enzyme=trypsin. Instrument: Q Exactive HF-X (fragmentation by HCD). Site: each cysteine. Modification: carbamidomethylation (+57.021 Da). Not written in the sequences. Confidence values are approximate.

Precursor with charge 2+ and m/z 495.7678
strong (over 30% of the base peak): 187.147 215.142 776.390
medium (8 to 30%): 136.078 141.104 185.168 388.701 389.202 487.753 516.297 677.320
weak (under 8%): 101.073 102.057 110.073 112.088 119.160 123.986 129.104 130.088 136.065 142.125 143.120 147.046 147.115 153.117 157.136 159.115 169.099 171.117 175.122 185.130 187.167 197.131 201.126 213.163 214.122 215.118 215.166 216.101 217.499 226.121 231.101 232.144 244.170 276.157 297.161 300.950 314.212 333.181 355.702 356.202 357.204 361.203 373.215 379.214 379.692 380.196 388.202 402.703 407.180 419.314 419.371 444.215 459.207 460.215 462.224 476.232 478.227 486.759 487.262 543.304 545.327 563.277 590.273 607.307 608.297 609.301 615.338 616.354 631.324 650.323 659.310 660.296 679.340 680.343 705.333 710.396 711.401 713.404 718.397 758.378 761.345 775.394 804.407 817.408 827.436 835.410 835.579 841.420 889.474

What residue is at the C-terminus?
Lysine (K)

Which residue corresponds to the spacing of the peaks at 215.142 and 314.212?
The match is valine (V): gap 99.070, residue mass 99.068.

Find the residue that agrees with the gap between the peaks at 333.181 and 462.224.
Difference 129.043, in line with glutamate (E) (residue mass 129.043).

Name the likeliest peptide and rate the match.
{"TLVNTEGEK": "99%"}

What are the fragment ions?
- imm(E), 102.057
- y1-H2O, 129.104
- y1-NH3, 130.088
- y1, 147.115
- internal LV-CO, 185.168
- a2, 187.147
- b2-H2O, 197.131
- internal LV, 213.163
- internal VN, 214.122
- b2, 215.142
- internal NT, 216.101
- internal TE, 231.101
- y2, 276.157
- b3, 314.212
- y3, 333.181
- y7-H2O++, 379.692
- y7++, 388.701
- y4-H2O, 444.215
- y4, 462.224
- parent-H2O++, 486.759
- y5, 563.277
- y6-H2O, 659.310
- y6-NH3, 660.296
- y6, 677.320
- y7-H2O, 758.378
- y7, 776.390
- y8, 889.474

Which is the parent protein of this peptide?
Zn(II) transporter (ATP-binding protein) (znuC, A0A2X0PVK5, Brochothrix thermosphacta), residues 64 to 72; number of other genes with the same peptide: 1.

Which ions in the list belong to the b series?
b2 and b3.

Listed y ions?
y1, y2, y3, y4, y5, y6, y7 and y8.

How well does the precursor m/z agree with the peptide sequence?
Against the calculated m/z of 495.7587, the error is +18.3 ppm.